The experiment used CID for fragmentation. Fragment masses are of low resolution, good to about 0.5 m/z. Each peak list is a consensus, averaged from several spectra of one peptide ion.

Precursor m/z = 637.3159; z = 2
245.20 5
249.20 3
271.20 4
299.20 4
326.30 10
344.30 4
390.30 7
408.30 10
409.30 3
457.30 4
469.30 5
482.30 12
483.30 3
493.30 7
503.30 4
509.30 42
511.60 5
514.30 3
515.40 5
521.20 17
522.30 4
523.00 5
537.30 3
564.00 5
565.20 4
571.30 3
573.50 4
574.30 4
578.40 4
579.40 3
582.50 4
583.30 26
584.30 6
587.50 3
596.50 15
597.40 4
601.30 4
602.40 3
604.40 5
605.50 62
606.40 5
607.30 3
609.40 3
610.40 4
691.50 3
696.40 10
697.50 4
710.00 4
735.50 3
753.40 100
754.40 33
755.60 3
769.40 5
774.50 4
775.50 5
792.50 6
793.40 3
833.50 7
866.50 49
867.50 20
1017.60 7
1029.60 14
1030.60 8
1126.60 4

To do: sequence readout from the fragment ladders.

Neutral mass 1272.617 Da (precursor m/z 637.3159, 2+).

From a start of water plus a proton (19.018), the y ions read from the C-terminal end:
y? 482.30: +463.28 = an unassigned stretch
y? 583.30: +101.00 = T
y? 696.40: +113.10 = L/I
y? 753.40: +57.00 = G
y? 866.50: +113.10 = L/I
y? 1029.60: +163.10 = Y
y? 1126.60: +97.00 = P
Subtract the last y ion from the whole peptide (MH+): 147.02 = tentatively F, or M(+15.99)

b series, reading in from the N-terminus, initial value a proton (1.007):
b2 245.20: +244.19 = possibly D + E, or F + P, or L/I + M, or M(+15.99) + P
b4 521.20: +276.00 = possibly E + F, or E + M(+15.99), or L/I + Y
b5 578.40: +57.20 = G
b6 691.50: +113.10 = L/I
b7 792.50: +101.00 = T
Going from the last b ion to the whole peptide (MH+ minus water): 463.11 = an unassigned stretch

Together the steps give {147.02}PYLGLT{463.28}, with each open stretch written as its mass. Read L as L or I.

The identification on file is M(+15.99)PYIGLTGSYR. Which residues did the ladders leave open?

147.02: M(+15.99), 147.035 by calculation
463.28: GSYR, 463.218 by calculation
Total: 1272.617 Da calculated, 1272.617 Da from the precursor.

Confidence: 99%
Peaks accounted for: 482.30 -> y_4, 583.30 -> y_5, 696.40 -> y_6, 753.40 -> y_7, 866.50 -> y_8, 1029.60 -> y_9, 1126.60 -> y_10, 245.20 -> b_2, 521.20 -> b_4, 578.40 -> b_5, 691.50 -> b_6, 792.50 -> b_7, 735.50 -> y_7-H2O, 503.30 -> b_4-H2O, 774.50 -> b_7-H2O, 493.30 -> a_4, 408.30 -> b_3 or y_3-NH3, 483.30 -> y_4 13C, 522.30 -> b_4 13C, 584.30 -> y_5 13C, 697.50 -> y_6 13C, 754.40 -> y_7 13C, 793.40 -> b_7 13C, 867.50 -> y_8 13C, 1030.60 -> y_9 13C